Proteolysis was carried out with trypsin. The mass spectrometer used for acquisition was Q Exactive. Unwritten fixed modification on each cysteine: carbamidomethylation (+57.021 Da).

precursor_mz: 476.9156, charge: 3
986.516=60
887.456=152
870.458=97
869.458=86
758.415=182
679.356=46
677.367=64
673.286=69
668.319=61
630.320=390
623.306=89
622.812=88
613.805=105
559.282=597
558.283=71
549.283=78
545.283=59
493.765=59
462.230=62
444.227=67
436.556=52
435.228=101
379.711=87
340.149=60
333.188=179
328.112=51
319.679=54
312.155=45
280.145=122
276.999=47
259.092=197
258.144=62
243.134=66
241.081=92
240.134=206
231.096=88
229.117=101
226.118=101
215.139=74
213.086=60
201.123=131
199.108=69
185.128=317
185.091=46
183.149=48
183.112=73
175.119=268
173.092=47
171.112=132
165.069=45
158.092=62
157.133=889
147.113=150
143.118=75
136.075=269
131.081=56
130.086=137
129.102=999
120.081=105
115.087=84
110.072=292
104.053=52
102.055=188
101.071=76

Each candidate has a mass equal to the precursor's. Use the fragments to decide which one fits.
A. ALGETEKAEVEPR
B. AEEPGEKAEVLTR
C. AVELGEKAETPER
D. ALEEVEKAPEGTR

D (ALEEVEKAPEGTR). b and y ions matched to peaks: 4 for A, 2 for B, 3 for C and 16 for D.

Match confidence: firm
Labelled peaks:
imm E	102.055
a2	157.133
y1-NH3	158.092
y1	175.119
b2	185.128
int EV-CO	201.123
int LE-CO	215.139
int EV	229.117
int EE-CO	231.096
int EK-H2O	240.134
int EE-H2O	241.081
int LE	243.134
int EK	258.144
int EE	259.092
y5(2+)	280.145
y3	333.188
y7(2+)	379.711
y8-H2O(2+)	435.228
y4	462.230
y9(2+)	493.765
y10-H2O(2+)	549.283
y10(2+)	558.283
y5	559.282
y11-H2O(2+)	613.805
y11(2+)	622.812
y6	630.320
y12(2+)	679.356
y7	758.415
b8	870.458
y8	887.456
y9	986.516